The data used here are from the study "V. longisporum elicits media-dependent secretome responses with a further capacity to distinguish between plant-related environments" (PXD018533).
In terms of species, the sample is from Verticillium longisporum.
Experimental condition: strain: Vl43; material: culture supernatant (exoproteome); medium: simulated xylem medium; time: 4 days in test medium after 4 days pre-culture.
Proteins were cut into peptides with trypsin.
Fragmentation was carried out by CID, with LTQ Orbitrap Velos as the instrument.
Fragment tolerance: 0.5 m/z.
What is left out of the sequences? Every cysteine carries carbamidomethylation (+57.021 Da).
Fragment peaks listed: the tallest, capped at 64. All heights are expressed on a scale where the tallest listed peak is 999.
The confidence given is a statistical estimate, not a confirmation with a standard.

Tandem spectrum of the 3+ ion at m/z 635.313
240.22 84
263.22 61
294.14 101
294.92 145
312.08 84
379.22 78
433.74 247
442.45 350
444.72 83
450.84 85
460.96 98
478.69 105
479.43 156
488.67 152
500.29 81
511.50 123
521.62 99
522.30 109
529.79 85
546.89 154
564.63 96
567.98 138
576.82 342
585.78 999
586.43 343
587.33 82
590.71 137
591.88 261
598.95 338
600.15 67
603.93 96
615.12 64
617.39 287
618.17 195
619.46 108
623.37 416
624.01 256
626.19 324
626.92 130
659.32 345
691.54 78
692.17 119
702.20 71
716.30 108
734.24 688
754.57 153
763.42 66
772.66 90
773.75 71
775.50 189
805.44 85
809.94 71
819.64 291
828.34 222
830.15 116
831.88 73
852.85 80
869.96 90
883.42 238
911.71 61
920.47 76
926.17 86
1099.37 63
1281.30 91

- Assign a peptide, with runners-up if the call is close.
  FTPQIFADTPYTSLM[+15.9949]R
Probability: 99%

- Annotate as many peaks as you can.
  585.78 y10^2; 734.24 b6; 623.37 y5; 442.45 y7^2; 659.32 y11^2; 576.82 y10-H2O^2; 883.42 y7; 828.34 y14^2; 511.50 b9^2; 692.17 b12^2; 522.30 y4; 716.30 b6-H2O or y12^2; 460.96 b8^2; 805.44 b7; 920.47 b8; 1099.37 y9